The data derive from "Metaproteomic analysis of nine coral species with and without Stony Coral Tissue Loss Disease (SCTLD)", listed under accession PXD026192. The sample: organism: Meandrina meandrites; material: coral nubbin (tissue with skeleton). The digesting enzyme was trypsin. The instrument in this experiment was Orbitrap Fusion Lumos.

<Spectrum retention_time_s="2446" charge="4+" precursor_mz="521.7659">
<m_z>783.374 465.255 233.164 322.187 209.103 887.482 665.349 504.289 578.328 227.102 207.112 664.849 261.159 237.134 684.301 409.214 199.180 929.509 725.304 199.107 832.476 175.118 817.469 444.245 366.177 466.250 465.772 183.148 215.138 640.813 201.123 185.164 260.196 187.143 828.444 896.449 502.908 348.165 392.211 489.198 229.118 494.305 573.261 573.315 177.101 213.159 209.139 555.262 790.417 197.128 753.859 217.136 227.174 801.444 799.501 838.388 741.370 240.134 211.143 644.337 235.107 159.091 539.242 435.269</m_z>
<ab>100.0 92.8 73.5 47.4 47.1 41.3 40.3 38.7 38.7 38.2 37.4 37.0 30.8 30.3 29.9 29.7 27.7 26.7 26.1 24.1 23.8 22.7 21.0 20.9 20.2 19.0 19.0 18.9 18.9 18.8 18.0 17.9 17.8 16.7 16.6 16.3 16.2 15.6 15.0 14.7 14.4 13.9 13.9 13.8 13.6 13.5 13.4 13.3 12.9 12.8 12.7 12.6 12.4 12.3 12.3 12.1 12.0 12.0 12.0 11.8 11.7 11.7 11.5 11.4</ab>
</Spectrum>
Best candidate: HVEVIPEFDMPGHGHAAIK
P(correct): 0.90
Not ruled out: n/a
Modified residues: none
Share of listed intensity explained: 17%
Backbone bonds with an ion: 6 of 18
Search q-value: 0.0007
Order not fixed by the main ion series: H1-V2, V4-I5, P6-E7, F8-M10, P11-A17, I18-K19
Ion assignments:
- 260.196: y2
- 887.482: y9
- 444.245: y9 2+
- 640.813: y12 2+
- 753.859: y14 2+
- 502.908: y14 3+
- 237.134: b2
- 366.177: b3
- 578.328: b5
- 348.165: b3-H2O
- 209.139: a2
- 489.198: internal PEFD